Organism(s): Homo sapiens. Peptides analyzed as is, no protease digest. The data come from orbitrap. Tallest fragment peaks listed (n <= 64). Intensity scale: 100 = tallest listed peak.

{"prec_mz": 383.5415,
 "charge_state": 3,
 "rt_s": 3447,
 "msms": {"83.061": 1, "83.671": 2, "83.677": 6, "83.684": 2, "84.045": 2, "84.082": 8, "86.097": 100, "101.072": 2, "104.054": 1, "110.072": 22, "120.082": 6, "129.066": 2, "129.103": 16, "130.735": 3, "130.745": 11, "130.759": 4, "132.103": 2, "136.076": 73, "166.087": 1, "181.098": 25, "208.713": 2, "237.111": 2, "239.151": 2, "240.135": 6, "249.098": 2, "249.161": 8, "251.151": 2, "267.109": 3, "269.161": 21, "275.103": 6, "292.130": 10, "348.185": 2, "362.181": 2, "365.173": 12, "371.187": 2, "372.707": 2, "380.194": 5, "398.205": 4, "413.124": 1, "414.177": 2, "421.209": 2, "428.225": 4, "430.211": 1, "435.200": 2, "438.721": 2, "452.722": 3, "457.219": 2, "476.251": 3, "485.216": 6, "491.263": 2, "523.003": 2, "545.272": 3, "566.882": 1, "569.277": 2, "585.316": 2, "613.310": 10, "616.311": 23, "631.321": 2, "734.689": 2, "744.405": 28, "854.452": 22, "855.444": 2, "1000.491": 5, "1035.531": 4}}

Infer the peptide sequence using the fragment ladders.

For the precursor at m/z 383.5415 in charge state 3+, the neutral mass is 1147.603 Da.

y ions read from the C-terminal end; the starting point is water plus a proton (19.018):
y1 132.103: +113.085 = L/I
y2 269.161: +137.058 = H
y3 398.205: +129.044 = E
y4 545.272: +147.067 = F
y5 616.311: +71.039 = A
y6 744.405: +128.094 = K
y8 1035.531: +291.126 = tentatively Q + Y, order unknown
Between the last y ion and the whole peptide (MH+): 113.08 = L/I

The steps fix L[291.126]KAFEHL, where a mass stands for residues that they leave open. Leu and Ile weigh the same, so both are written L.

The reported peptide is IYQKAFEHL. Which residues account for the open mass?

YQ accounts for the 291.126 gap (calc. 291.122).
The peptide's calculated mass is 1147.603 Da.

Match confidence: 99%
Fragment matches:
86.097: imm. L/I
136.076: imm. Y
744.405: y6
616.311: y5
110.072: imm. H
854.452: y7-H2O
269.161: y2
292.130: internal YQ
84.082: imm. K-NH3
249.161: a2
485.216: internal AFEH
120.082: imm. F
1000.491: b8-NH3
380.194: y3-H2O
398.205: y3
1035.531: y8
428.225: y7-NH3 2+
545.272: y4
267.109: internal EH
476.251: internal KAFE
855.444: y7-NH3
101.072: imm. Q
372.707: y6 2+
251.151: y2-H2O
414.177: internal FEH
249.098: internal EH-H2O
132.103: y1
491.263: internal YQKA
84.045: imm. E-H2O